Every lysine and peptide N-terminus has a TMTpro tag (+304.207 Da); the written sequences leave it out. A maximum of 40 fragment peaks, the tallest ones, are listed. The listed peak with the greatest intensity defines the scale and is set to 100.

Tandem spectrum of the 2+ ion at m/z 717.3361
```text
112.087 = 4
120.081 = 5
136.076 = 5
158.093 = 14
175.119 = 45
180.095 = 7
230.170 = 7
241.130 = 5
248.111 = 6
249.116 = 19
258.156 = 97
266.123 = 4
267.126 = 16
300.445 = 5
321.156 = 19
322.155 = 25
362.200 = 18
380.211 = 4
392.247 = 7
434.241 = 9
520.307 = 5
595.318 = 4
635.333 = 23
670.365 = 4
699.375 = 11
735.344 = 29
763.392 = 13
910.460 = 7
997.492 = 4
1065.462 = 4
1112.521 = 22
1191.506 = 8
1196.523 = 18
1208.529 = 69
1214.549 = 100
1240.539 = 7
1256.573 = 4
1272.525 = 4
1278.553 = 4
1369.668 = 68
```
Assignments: y1 at 175.119; y2 at 322.155; b1 at 392.247; b2 at 520.307; b3 at 635.333; b4 at 763.392; b5 at 910.460; b6 at 997.492; b7 at 1112.521; y1-NH3 at 158.093; y2-CH4SO at 258.156; y6-CH4SO at 735.344; Imm-R-NH3 at 112.087; Imm-F at 120.081
Best match: SQDQFSDM[+15.9949]R 99%
Molecular formula: C52[13C]7H93N15[15N]2O22S
Error: -0.1 ppm
Matched intensity: 41%
Source protein: LIM domain only protein 7 (LMO7, Q8WWI1)
Protein positions: 1034-1042
Observed mass: 1432.658 Da
Order not shown by the fragments: none

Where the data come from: The sample was sourced from Homo sapiens. The peptides result from digestion with trypsin. The measurements were made on Q Exactive HF-X. Processing: isotope clusters collapsed and converted to charge 1; other peaks left as measured.